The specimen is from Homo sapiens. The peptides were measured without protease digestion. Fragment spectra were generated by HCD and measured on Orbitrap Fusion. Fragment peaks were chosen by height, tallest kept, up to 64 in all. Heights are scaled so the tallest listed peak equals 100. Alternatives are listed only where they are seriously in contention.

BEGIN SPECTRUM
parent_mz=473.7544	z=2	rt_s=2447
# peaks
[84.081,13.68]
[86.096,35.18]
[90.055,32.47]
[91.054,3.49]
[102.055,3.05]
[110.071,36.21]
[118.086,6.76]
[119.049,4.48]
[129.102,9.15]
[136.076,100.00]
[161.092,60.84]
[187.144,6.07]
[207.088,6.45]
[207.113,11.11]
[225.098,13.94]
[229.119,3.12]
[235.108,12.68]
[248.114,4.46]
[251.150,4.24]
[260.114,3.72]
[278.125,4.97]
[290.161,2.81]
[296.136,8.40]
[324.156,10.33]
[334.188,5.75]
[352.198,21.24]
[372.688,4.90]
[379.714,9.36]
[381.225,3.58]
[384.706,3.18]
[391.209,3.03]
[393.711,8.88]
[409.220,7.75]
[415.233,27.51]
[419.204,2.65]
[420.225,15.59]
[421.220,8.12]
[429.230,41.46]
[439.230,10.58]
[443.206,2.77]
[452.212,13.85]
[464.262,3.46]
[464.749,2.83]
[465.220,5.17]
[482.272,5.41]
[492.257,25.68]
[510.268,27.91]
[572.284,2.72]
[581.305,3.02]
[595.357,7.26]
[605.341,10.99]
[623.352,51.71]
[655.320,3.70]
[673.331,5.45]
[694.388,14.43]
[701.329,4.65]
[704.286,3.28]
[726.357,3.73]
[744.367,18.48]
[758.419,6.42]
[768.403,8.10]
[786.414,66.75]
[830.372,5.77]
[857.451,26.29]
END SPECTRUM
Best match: TLHSAIYAA
Certainty: near certain, 99%
Could also be: nothing close
Modified residues: none
Error: +2.4 ppm
Explained intensity: 78%
Bonds covered: 6 of 8
Source protein: Alpha-adducin (ADD1, P35611)
Location: 222-230
Stretches of unproven order: T1-H3
Fragment matches: 86.096 Imm-L/I; 90.055 y1; 110.071 Imm-H; 136.076 Imm-Y; 161.092 y2; 187.144 a2; 207.088 HS-H2O internal; 207.113 YA-CO internal; 225.098 HS internal; 235.108 YA internal; 251.150 LH internal; 278.125 HSA-H2O internal; 296.136 HSA internal; 324.156 y3; 334.188 b3-H2O; 352.198 b3; 384.706 b7-H2O^2+; 393.711 b7^2+; 409.220 LHSA internal; 420.225 b8-H2O^2+; 421.220 b4-H2O; 429.230 b8^2+; 439.230 b4; 464.749 p-H2O^2+; 482.272 a5; 492.257 b5-H2O; 510.268 b5; 595.357 a6; 605.341 b6-H2O; 623.352 b6; 758.419 a7; 768.403 b7-H2O; 786.414 b7; 857.451 b8